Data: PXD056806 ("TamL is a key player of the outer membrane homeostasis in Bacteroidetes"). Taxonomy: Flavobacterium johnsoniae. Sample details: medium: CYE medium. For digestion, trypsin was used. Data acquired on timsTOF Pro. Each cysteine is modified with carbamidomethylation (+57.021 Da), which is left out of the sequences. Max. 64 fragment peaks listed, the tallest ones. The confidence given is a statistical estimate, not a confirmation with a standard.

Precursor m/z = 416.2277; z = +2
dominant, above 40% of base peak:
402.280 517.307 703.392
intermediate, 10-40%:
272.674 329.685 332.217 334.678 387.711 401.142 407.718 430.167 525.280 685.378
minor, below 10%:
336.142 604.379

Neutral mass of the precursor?
Result 830.441 Da; calc: (m/z − 1.00728) × 2.

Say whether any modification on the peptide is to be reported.
Modifications to report: none.

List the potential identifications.
GAWDKVR 99%

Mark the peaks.
* 387.711 = y6++
* 402.280 = y3
* 407.718 = p-NH3++
* 430.167 = b4
* 517.307 = y4
* 685.378 = y5-H2O
* 703.392 = y5

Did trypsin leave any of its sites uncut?
1 missed: after K5.